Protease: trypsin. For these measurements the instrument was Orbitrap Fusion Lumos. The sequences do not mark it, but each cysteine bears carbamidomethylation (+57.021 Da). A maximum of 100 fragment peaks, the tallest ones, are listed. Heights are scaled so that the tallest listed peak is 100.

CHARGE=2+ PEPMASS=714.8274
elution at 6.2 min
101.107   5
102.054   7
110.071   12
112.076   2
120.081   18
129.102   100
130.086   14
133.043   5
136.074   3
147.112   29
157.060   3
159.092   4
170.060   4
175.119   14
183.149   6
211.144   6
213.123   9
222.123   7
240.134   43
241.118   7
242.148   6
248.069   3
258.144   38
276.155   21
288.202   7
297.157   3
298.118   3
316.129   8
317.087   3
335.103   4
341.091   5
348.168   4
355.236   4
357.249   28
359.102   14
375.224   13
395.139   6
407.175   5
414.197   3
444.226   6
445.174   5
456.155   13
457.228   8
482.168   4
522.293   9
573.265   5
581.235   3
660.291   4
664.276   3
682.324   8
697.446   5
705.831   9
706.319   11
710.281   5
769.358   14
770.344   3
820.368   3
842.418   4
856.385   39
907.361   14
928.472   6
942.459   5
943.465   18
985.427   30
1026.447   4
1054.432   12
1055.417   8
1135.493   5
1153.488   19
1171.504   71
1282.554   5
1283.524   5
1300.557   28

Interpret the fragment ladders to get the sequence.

The precursor is at m/z 714.8274, its charge is 2+, and its neutral mass is 1427.640 Da.

Here is the y series, read from the C-terminus and starting from water plus a proton (19.018):
y1 147.112: +128.094 = K
y2 276.155: +129.043 = E
y3 375.224: +99.069 = V
y4 522.293: +147.069 = F
y5 682.324: +160.031 = C(+57.02)
y6 769.358: +87.034 = S
y7 856.385: +87.027 = S
y8 985.427: +129.042 = E
y9 1171.504: +186.077 = W
y10 1300.557: +129.053 = E
The gap from the last y ion to the whole peptide (MH+) is 128.09, which corresponds to K

b-ion ladder, read starting at the N-terminus, from a single proton (1.007):
b2 258.144: +257.137 = maybe E + K, or R + T; order not shown
b3 444.226: +186.082 = W
b4 573.265: +129.039 = E
b5 660.291: +87.026 = S
b7 907.361: +247.070 = maybe C(+57.02) + S; order not shown
b8 1054.432: +147.071 = F
b9 1153.488: +99.056 = V
MH+ minus water minus the last b ion: 257.15 = maybe E + K, or R + T; order not shown

The sequence assigned to this spectrum is KEWESSCFVEK, and its computed mass is 1427.639 Da.

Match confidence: high
Ion assignments:
m/z 101.11: a1
m/z 102.05: Imm-E
m/z 120.08: Imm-F
m/z 129.10: y1-18
m/z 130.09: y1-17
m/z 133.04: Imm-C(cam)
m/z 147.11: y1
m/z 159.09: Imm-W
m/z 240.13: b2-18
m/z 241.12: b2-17
m/z 248.07: SC internal
m/z 258.14: b2
m/z 276.16: y2
m/z 298.12: EW-18 internal
m/z 316.13: EW internal
m/z 335.10: SSC internal
m/z 375.22: y3
m/z 395.14: SCF internal
m/z 407.18: CFV internal
m/z 444.23: b3
m/z 445.17: b7-18(2+)
m/z 482.17: SSCF internal
m/z 522.29: y4
m/z 573.27: b4
m/z 660.29: b5
m/z 682.32: y5
m/z 705.83: precursor-18(2+)
m/z 706.32: precursor-17(2+)
m/z 769.36: y6
m/z 856.39: y7
m/z 907.36: b7
m/z 985.43: y8
m/z 1054.43: b8
m/z 1135.49: b9-18
m/z 1153.49: b9
m/z 1171.50: y9
m/z 1282.55: b10
m/z 1283.52: y10-17
m/z 1300.56: y10